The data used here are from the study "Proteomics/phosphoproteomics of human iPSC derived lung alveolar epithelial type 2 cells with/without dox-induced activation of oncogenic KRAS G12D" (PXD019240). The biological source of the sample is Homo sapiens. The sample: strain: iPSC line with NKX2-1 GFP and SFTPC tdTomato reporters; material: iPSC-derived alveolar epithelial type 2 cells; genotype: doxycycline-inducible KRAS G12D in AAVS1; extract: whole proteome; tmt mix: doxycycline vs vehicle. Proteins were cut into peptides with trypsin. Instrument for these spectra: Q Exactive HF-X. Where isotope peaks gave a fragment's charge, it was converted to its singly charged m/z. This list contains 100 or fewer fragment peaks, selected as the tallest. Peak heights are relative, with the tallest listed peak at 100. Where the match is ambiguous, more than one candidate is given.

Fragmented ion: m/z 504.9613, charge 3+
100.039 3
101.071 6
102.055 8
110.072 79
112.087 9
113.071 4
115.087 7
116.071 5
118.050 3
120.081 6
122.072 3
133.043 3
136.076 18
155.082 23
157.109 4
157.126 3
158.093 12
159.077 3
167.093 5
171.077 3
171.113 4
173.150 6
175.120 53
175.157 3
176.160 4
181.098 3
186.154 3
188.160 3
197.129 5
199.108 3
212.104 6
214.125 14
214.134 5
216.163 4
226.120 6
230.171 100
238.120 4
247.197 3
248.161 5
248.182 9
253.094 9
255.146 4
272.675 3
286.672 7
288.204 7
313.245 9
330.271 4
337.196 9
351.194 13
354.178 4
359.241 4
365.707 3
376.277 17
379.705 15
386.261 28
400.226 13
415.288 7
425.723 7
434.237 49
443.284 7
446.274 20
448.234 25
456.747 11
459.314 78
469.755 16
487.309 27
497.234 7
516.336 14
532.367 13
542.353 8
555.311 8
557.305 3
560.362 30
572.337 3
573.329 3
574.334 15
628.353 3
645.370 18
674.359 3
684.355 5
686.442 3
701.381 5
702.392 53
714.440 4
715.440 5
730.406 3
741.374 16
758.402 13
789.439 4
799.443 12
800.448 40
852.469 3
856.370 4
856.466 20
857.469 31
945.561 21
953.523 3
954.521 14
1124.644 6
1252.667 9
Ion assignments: 230.17: whole tag; 459.31: b2+; 702.39: y7+; 175.12: y1+; 560.36: b3+; 446.27: y4+; 856.47: y9+; 645.37: y6+; 574.33: y5+; 400.23: y8++; 532.37: a3+; 158.09: y1-NH3+; 799.44: y8+; 112.09: imm(R-NH3); 542.35: b3-H2O+; 288.20: y2+; 101.07: imm(Q); 226.12: int(PGA); 212.10: int(GPG); 359.24: y3+; 354.18: int(PGAQ); 157.11: y1-H2O+; 714.44: b5+; 686.44: a5+; 953.52: y10+; 557.31: y5-NH3+
Candidate peptides: {"TK[+229.1629]TPGPGAQSALR": "99%"}
Modifications: a TMT 6/10/11-plex tag on K2; Calculated mass: 1511.8623 Da; Intensity explained: 40%; Backbone bonds with an ion: 11 of 12; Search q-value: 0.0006; Species: Homo sapiens; Neutral mass: 1511.862 Da; Order not fixed by the main ion series: T1-K2